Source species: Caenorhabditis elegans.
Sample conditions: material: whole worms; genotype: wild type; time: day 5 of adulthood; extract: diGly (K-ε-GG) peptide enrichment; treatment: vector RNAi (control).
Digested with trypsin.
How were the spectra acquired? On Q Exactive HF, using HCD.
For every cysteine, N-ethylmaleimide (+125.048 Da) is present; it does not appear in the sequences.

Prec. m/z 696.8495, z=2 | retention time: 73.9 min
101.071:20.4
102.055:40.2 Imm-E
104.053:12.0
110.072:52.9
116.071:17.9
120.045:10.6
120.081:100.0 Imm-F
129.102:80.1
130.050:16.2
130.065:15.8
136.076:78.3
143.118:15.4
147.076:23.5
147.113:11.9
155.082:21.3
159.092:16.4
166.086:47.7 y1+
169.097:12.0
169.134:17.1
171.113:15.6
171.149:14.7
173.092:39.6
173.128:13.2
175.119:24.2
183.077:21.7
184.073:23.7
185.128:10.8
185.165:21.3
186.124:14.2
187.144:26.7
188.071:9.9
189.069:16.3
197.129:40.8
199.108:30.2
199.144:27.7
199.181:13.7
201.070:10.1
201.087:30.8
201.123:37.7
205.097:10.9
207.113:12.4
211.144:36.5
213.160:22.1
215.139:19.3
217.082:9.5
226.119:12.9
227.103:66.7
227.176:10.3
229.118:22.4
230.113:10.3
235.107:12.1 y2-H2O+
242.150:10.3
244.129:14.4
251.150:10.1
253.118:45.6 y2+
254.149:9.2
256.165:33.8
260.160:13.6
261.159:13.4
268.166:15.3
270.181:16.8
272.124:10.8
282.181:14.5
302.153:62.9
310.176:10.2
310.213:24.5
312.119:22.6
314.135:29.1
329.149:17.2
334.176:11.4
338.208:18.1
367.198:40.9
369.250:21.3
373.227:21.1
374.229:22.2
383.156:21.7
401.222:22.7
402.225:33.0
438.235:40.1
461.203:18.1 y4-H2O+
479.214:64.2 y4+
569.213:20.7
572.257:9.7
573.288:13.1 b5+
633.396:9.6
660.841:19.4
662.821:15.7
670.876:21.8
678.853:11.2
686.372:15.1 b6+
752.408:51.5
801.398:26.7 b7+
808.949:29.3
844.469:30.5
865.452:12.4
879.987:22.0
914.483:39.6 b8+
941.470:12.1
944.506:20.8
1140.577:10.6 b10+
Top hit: TKDLDLDIPESF
Confidence: near certain
Alternatives: none in contention
PTMs: none; Elemental formula: C62H97N13O23; Precursor error: +1.7 ppm; Backbone bonds with an ion: 6 of 11; Protein: Cathepsin B-like cysteine proteinase 6 (cpr-6, P43510); Protein positions: 98-109; Protein's organism: Caenorhabditis elegans; Neutral mass: 1391.684 Da; Cleavage: one end was not made by the enzyme; Stretches of unproven order: T1-D5, P9-E10